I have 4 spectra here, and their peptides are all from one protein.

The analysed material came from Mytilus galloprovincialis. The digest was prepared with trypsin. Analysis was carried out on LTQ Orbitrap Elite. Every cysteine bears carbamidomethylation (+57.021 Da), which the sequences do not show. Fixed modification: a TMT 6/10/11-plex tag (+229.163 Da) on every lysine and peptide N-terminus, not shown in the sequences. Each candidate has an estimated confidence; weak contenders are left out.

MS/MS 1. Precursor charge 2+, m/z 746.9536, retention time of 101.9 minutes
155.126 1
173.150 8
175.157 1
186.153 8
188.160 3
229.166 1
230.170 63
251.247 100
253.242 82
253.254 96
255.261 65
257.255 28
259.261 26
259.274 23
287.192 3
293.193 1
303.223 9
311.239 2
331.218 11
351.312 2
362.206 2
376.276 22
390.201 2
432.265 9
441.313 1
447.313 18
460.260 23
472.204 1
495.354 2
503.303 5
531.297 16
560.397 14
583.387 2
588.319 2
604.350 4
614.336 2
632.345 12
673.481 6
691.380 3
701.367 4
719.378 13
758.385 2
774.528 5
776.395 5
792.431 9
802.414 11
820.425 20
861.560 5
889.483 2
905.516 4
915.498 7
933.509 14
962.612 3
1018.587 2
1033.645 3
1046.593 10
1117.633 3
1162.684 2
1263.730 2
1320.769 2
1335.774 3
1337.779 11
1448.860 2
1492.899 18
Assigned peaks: 376.28 is y(1)+ +K, 447.31 is y(2)+ +A, 560.40 is y(3)+ +L, 673.48 is y(4)+ +L, 774.53 is y(5)+ +T, 861.56 is y(6)+ +S, 962.61 is y(7)+ +T, 1033.65 is y(8)+ +A, 1162.68 is y(9)+ +E, 331.22 is b(1)+ +T, 460.26 is b(2)+ +E, 531.30 is b(3)+ +A, 632.35 is b(4)+ +T, 719.38 is b(5)+ +S, 820.43 is b(6)+ +T, 933.51 is b(7)+ +L, 1046.59 is b(8)+ +L, 1117.63 is b(9)+ +A, 614.34 is b(4)-H2O+, 701.37 is b(5)-H2O+, 802.41 is b(6)-H2O+, 915.50 is b(7)-H2O+, 303.22 is a(1)+, 432.27 is a(2)+, 503.30 is a(3)+, 604.35 is a(4)+, 691.38 is a(5)+, 792.43 is a(6)+, 905.52 is a(7)+, 1492.90 is precursor+, 230.17 is tag ion
Peptide matches:
  TEATSTLLAK: almost certain, 99%

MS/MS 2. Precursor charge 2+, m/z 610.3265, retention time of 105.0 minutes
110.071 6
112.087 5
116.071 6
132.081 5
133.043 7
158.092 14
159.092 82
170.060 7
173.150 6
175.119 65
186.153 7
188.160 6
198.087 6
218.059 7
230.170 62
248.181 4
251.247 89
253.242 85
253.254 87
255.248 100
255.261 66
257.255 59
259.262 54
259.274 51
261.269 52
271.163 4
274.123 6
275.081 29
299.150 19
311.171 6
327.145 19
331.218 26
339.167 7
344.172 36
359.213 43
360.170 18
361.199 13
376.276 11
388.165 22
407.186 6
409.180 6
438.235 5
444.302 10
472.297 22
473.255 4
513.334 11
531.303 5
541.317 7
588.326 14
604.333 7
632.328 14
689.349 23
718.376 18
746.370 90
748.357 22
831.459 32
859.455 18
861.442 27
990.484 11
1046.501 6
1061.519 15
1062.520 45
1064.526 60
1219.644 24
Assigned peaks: 175.12 is y(1)+ +R, 361.20 is y(2)+ +W, 531.30 is y(4)+ +GI, 588.33 is y(5)+ +G, 748.36 is y(6)+ +C, 861.44 is y(7)+ +I, 359.21 is b(1)+ +E, 472.30 is b(2)+ +I, 632.33 is b(3)+ +C, 689.35 is b(4)+ +G, 746.37 is b(5)+ +G, 859.46 is b(6)+ +I, 158.09 is y(1)-NH3+, 344.17 is y(2)-NH3+, 331.22 is a(1)+, 444.30 is a(2)+, 604.33 is a(3)+, 718.38 is a(5)+, 831.46 is a(6)+, 1219.64 is precursor+, 275.08 is int(CGG), 388.17 is int(ICGG), 112.09 is imm(R-NH3), 133.04 is imm(C(cam)), 159.09 is imm(W), 230.17 is tag ion
Peptide matches:
  EICGGIWR: almost certain, 99%

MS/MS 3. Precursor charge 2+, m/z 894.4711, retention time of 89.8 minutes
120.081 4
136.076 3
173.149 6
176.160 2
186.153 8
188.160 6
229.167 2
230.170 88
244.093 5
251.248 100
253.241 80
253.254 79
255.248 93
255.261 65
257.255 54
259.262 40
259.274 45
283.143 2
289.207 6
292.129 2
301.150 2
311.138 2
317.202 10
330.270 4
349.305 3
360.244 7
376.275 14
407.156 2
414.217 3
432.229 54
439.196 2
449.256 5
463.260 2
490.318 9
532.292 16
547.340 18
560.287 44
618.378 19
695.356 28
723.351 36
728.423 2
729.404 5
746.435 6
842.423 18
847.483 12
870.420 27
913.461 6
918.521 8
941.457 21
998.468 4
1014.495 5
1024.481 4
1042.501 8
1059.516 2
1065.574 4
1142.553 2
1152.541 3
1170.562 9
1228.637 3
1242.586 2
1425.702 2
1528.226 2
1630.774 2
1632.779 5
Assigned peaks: 376.28 is y(1)+ +K, 490.32 is y(2)+ +N, 547.34 is y(3)+ +G, 618.38 is y(4)+ +A, 746.44 is y(5)+ +Q, 847.48 is y(6)+ +T, 918.52 is y(7)+ +A, 317.20 is b(1)+ +S, 432.23 is b(2)+ +D, 560.29 is b(3)+ +Q, 723.35 is b(4)+ +Y, 870.42 is b(5)+ +F, 941.46 is b(6)+ +A, 1042.50 is b(7)+ +T, 1170.56 is b(8)+ +Q, 729.40 is y(5)-NH3+, 414.22 is b(2)-H2O+, 1152.54 is b(8)-H2O+, 289.21 is a(1)+, 532.29 is a(3)+, 695.36 is a(4)+, 842.42 is a(5)+, 913.46 is a(6)+, 301.15 is int(ATQ), 407.16 is int(DQY), 439.20 is int(QYF), 120.08 is imm(F), 136.08 is imm(Y), 230.17 is tag ion
Peptide matches:
  SDQYFATQAGNK: almost certain, 99%

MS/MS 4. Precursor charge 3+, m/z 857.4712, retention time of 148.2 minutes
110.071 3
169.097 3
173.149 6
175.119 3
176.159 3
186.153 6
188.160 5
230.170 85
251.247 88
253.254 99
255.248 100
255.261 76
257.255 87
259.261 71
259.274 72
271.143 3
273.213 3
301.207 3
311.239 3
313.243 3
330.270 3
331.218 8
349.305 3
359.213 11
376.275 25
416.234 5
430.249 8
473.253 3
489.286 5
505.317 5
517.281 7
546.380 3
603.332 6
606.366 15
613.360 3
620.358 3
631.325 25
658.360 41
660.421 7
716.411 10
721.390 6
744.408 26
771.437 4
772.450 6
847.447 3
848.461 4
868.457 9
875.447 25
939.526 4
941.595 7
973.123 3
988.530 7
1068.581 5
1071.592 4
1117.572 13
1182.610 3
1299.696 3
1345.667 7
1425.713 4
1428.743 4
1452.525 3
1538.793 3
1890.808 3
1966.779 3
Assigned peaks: 376.28 is y(1)+ +K, 505.32 is y(2)+ +E, 606.37 is y(3)+ +T, 721.39 is y(4)+ +D, 868.46 is y(5)+ +F, 613.36 is y(6)++ +K, 359.21 is b(1)+ +E, 416.23 is b(2)+ +G, 517.28 is b(3)+ +T, 631.33 is b(4)+ +N, 744.41 is b(5)+ +L, 875.45 is b(6)+ +M, 988.53 is b(7)+ +I, 1117.57 is b(8)+ +E, 331.22 is a(1)+, 489.29 is a(3)+, 603.33 is a(4)+, 716.41 is a(5)+, 847.45 is a(6)+, 230.17 is tag ion
Peptide matches:
  EGTNLMIEIDKFDTEK: almost certain, 99%
Probable co-eluting peptide: AEIDIPAINGLK [z=2] - 430.25 is b(2)+, 546.38 is y(3)+, 658.36 is b(4)+, 660.42 is y(4)+, 771.44 is b(5)+, 939.53 is b(7)+, 941.60 is y(7)+

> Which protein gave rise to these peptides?
CSMD (MGAL_10B076815, A0A8B6GEX6).

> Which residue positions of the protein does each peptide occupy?
EGTNLMIEIDKFDTEK (202-217), TEATSTLLAK (230-239), SDQYFATQAGNK (977-988), EICGGIWR (1020-1027).

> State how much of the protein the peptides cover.
They account for 46 of the protein's 1487 residues (3%).